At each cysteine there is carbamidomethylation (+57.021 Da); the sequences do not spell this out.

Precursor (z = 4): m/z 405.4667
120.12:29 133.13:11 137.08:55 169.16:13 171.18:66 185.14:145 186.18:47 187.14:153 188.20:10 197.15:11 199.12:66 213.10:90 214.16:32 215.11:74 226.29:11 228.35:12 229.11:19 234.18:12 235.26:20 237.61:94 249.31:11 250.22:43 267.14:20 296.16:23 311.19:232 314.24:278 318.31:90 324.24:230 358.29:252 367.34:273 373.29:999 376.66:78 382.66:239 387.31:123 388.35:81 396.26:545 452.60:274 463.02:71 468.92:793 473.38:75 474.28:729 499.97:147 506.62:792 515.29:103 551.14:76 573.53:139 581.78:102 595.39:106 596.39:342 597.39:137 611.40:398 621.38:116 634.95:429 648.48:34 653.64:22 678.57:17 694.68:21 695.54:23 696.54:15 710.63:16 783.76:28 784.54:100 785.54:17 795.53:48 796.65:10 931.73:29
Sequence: TLK(+8)PEK(+8)DGLFCER(+10) (very high)
Chemical formula: C51[13C]18H113N11[15N]8O22S
Monoisotopic mass: 1617.8395 Da
Marked peaks: 468.92 is y11^3; 506.62 is y12^3; 474.28 is y3; 396.26 is y6^2; 634.95 is y10^2; 314.24 is y2; 382.66 is b10^3; 311.19 is y4^2; 187.14 is a2; 499.97 is b9^2; 185.14 is y1; 573.53 is b10^2; 387.31 is y6-H2O^2; 621.38 is y4; 237.61 is y3^2; 215.11 is b2; 120.12 is imm. F; 695.54 is b6-H2O; 653.64 is b11^2

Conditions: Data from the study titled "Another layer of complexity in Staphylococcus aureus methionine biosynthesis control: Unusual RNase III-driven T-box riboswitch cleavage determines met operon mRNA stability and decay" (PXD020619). Source species: Staphylococcus aureus subsp. aureus str. Newman. The peptides result from digestion with trypsin. Low-resolution MS/MS; allow 0.5 m/z on fragment masses.